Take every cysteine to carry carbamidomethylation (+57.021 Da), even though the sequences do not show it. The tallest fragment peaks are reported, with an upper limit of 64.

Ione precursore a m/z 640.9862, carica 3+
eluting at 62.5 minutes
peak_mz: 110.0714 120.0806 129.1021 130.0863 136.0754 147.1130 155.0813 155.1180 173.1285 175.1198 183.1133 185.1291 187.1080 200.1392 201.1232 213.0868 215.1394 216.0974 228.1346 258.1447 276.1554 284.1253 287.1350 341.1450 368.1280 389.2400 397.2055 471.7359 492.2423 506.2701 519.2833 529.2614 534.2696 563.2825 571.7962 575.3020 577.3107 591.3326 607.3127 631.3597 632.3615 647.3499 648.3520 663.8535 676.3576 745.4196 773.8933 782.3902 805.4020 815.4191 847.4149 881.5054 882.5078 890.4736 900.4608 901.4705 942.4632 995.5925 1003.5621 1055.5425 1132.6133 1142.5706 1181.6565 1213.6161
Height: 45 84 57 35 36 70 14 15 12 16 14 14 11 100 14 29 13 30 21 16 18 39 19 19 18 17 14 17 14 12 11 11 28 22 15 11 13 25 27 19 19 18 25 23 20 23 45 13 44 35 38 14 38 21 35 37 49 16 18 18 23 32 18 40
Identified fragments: 175.1198 y1, 492.2423 y4, 563.2825 y5, 676.3576 y6, 805.4020 y7, 942.4632 y8, 471.7359 y8^2+, 1055.5425 y9, 1142.5706 y10, 571.7962 y10^2+, 1213.6161 y11, 607.3127 y11^2+, 663.8535 y12^2+, 773.8933 y14^2+, 847.4149 y15^2+, 228.1346 b2, 287.1350 y2-17, 815.4191 y15-64^2+, 200.1392 a2, 368.1280 internal-M(ox)GY, 110.0714 imm H, 136.0754 imm Y
ID: NIM(ox)GYIASLHELASTER, 0.99
Modified residues: oxidation on M3
Formula: C82H133N23O28S
Mass error: -2.3 ppm
Bonds covered: 12 of 16
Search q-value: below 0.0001
From protein: Alsin (Als2, Q920R0)
Location: 681-697
Taxon: Mus musculus
Precursor neutral mass: 1919.937 Da
Residues the ladder does not order: N1-I2, G4-Y5, S14-E16

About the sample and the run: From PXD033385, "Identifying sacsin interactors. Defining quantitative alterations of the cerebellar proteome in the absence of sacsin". Species listed for the study: Homo sapiens and Mus musculus. The sample: strain: C57BL/6; material: cerebellum; genotype: Sacs knockout; extract: whole tissue lysate (8 M urea); method: Orbitrap Exploris 480. Digest: trypsin. Fragmentation | HCD.